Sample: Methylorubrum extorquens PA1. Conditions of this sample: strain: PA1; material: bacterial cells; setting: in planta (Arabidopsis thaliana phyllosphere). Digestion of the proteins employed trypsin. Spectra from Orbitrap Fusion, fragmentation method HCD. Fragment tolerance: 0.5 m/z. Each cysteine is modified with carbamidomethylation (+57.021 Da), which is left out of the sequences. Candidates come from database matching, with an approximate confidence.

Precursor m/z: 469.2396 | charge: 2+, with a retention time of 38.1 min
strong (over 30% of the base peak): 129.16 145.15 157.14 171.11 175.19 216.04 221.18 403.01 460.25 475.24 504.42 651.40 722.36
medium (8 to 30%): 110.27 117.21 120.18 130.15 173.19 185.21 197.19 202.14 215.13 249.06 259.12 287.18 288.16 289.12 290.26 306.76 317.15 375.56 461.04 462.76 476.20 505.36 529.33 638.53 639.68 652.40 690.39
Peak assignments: y1 (175.19) | y3 (403.01) | y4 (504.42) | y5 (651.40) | y6 (722.36) | b2 (145.15) | b3 (216.04) | b4 (287.18) | y1-H2O (157.14) | a2 (117.21) | precursor-H2O++ (460.25) | immonium F (120.18) | y4 13C (505.36) | y5 13C (652.40)
Possible identities:
  SGAAFTLDR (0.99)
Modifications: none; Calculated mass: 936.4665 Da; Backbone bonds with an ion: 6 of 8; Precursor neutral mass: 936.465 Da; Residues the ladder does not order: S1-G2, L7-D8